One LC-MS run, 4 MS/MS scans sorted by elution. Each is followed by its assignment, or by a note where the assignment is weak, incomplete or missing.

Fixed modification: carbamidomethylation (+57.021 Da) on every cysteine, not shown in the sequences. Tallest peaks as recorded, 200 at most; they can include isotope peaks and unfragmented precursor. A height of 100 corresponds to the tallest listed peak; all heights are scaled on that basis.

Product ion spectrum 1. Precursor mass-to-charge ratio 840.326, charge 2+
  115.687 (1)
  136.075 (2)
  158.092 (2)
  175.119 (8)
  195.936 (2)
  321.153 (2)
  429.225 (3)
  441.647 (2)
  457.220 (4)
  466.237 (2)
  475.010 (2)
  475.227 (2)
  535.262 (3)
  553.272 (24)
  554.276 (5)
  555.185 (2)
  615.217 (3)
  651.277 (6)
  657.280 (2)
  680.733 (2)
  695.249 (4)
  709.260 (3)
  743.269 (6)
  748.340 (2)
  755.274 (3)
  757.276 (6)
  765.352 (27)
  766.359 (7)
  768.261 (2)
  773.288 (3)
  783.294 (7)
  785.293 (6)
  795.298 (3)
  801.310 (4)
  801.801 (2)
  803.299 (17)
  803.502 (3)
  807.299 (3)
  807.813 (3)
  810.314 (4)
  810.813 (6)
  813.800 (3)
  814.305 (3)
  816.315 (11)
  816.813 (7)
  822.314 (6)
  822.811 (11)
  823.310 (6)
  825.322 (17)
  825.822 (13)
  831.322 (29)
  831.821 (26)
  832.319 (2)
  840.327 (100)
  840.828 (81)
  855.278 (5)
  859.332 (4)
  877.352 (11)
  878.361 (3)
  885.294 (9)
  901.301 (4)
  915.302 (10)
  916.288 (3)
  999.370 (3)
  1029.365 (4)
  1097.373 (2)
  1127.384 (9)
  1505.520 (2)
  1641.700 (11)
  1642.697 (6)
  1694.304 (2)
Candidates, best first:
1. YVGHSMSDPDSQYR plus a calcium ion in place of two protons (+37.947 Da), site not determined (40%)
What each peak is:
m/z 175.119: y1
m/z 466.237: y3
m/z 553.272: y4
m/z 765.352: y6
m/z 709.260: y12^2+
m/z 457.220: b4
m/z 915.302: b8
m/z 1127.384: b10
m/z 1505.520: b13
m/z 158.092: y1-NH3
m/z 321.153: y2-NH3
m/z 535.262: y4-H2O
m/z 651.277: y5-NH3
m/z 901.301: y7-NH3
m/z 657.280: b6-H2O
m/z 555.185: b10-H2O^2+
m/z 429.225: a4
m/z 831.322: parent-H2O^2+
m/z 840.327: parent^2+
m/z 136.075: immonium Y
m/z 554.276: y4 M+1
m/z 766.359: y6 M+1
m/z 831.821: parent-H2O^2+ M+1
m/z 832.319: parent-H2O^2+ M+2
m/z 840.828: parent^2+ M+1

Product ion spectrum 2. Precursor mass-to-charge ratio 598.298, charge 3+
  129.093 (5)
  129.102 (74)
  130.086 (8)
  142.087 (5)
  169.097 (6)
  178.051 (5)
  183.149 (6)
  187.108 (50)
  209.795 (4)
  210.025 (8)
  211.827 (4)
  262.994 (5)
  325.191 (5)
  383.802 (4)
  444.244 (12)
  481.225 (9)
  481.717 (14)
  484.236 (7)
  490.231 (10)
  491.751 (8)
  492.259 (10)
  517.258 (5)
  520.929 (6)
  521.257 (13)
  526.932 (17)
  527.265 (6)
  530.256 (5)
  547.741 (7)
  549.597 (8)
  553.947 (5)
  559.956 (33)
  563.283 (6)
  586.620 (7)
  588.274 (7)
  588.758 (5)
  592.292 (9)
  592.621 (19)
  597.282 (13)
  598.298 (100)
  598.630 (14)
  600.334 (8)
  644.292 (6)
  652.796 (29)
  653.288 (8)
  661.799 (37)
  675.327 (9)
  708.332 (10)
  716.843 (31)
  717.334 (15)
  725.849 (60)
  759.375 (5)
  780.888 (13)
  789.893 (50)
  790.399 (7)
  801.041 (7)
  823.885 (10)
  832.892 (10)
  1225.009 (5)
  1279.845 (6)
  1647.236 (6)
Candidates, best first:
1. DVKKEVDQQLQPAEK plus a calcium ion in place of two protons (+37.947 Da), site not determined (90%)
What each peak is:
m/z 444.244: y4
m/z 547.741: y9^2+
m/z 661.799: y11^2+
m/z 725.849: y12^2+
m/z 484.236: y12^3+
m/z 789.893: y13^2+
m/z 526.932: y13^3+
m/z 559.956: y14^3+
m/z 600.334: b5
m/z 675.327: b11^2+
m/z 759.375: b13^2+
m/z 823.885: b14^2+
m/z 129.102: y1-H2O
m/z 130.086: y1-NH3
m/z 588.274: y10-H2O^2+
m/z 588.758: y10-NH3^2+
m/z 652.796: y11-H2O^2+
m/z 653.288: y11-NH3^2+
m/z 716.843: y12-H2O^2+
m/z 717.334: y12-NH3^2+
m/z 780.888: y13-H2O^2+
m/z 325.191: b3-H2O
m/z 481.717: b8-H2O^2+
m/z 187.108: a2
m/z 592.292: parent-H2O^3+
m/z 592.621: parent-NH3^3+
m/z 598.298: parent^3+
m/z 169.097: internal-PA
m/z 527.265: y13^3+ M+1
m/z 598.630: parent^3+ M+1
m/z 790.399: y13^2+ M+1

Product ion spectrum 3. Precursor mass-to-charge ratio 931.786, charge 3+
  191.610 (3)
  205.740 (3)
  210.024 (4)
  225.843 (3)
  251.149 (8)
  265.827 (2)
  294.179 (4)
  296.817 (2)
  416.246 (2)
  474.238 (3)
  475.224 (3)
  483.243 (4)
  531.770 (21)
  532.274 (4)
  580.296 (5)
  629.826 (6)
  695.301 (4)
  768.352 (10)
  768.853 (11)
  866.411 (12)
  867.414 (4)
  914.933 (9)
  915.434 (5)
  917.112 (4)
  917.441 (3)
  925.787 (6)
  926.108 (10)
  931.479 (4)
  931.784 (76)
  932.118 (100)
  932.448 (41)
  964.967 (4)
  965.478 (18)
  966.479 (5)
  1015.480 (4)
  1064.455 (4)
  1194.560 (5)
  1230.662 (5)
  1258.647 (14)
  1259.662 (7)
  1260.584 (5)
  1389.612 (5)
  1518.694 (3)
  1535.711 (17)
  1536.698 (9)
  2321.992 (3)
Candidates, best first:
1. LHTAGRDDVPPVPTTATYDTEQMKK with a sodium ion in place of a proton (+21.982 Da) (unlocalised) (40%)
What each peak is:
m/z 1064.455: y8
m/z 1535.711: y13
m/z 768.352: y13^2+
m/z 914.933: y16^2+
m/z 251.149: b2
m/z 866.411: b8
m/z 965.478: b9
m/z 483.243: b9^2+
m/z 531.770: b10^2+
m/z 580.296: b11^2+
m/z 1258.647: b12
m/z 629.826: b12^2+
m/z 1015.480: b19^2+
m/z 1194.560: b22^2+
m/z 474.238: b9-H2O^2+
m/z 1230.662: a12
m/z 925.787: parent-H2O^3+
m/z 926.108: parent-NH3^3+
m/z 931.784: parent^3+
m/z 294.179: internal-VPP
m/z 532.274: b10^2+ M+1
m/z 768.853: y13^2+ M+1
m/z 867.414: b8 M+1
m/z 915.434: y16^2+ M+1
m/z 932.118: parent^3+ M+1
m/z 932.448: parent^3+ M+2
m/z 966.479: b9 M+1

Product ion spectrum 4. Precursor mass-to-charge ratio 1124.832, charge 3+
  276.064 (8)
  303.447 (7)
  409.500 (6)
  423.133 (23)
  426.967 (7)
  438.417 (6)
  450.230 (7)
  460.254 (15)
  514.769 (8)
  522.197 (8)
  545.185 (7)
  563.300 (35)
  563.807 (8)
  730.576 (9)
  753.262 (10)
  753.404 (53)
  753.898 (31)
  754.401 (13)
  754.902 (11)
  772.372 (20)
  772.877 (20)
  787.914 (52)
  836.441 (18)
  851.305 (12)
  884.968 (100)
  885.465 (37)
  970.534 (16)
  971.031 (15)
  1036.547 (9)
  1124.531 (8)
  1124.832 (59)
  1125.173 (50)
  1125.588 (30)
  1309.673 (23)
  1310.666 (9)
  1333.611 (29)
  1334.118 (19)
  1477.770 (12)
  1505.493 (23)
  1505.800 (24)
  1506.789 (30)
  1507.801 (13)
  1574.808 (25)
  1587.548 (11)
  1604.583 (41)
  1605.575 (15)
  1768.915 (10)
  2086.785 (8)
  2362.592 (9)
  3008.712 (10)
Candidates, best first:
1. CDFVGQPGFNDDDVPPPPAPSPPPSAASAAASAK + a calcium ion in place of two protons (+37.947 Da) (site open) (40%)
What each peak is:
m/z 514.769: y12^2+
m/z 563.300: y13^2+
m/z 1309.673: y15
m/z 1477.770: y17
m/z 1574.808: y18
m/z 787.914: y18^2+
m/z 836.441: y19^2+
m/z 1768.915: y20
m/z 884.968: y20^2+
m/z 1333.611: y28^2+
m/z 276.064: b2
m/z 423.133: b3
m/z 522.197: b4
m/z 1505.493: b13
m/z 1604.583: b14
m/z 1587.548: b14-NH3
m/z 1124.832: parent^3+
m/z 460.254: internal-PPPPA
m/z 563.807: y13^2+ M+1
m/z 885.465: y20^2+ M+1
m/z 1125.173: parent^3+ M+1
m/z 1310.666: y15 M+1
m/z 1334.118: y28^2+ M+1
m/z 1605.575: b14 M+1

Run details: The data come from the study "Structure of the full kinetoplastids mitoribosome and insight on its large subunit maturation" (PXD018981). The study's record names Leishmania tarentolae and Trypanosoma cruzi cruzi. Digest: trypsin. Recorded on Q Exactive.